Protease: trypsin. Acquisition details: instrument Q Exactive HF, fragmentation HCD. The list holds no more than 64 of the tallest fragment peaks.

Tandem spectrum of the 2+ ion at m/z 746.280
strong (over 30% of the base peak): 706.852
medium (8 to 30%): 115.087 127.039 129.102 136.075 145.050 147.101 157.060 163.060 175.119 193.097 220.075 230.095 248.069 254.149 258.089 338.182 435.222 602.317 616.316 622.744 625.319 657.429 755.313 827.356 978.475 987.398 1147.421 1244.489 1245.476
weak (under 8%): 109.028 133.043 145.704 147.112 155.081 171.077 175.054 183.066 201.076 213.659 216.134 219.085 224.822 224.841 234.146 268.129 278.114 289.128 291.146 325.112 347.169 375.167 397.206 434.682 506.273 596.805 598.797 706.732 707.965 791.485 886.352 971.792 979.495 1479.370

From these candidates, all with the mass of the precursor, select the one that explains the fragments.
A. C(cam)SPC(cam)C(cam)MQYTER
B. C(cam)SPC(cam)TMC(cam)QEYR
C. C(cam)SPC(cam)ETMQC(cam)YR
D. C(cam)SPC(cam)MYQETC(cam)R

Answer: B
Matched b and y ions by option: 7 for A, 9 for B, 7 for C and 6 for D.

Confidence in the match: secure
Peak labels: y9 (1244.489); a2 (220.075); y9++ (622.744); y1 (175.119); y7 (987.398); imm Y (136.075); y2 (338.182); y5 (755.313); y8 (1147.421); b2 (248.069); y6 (886.352); a1 (133.043)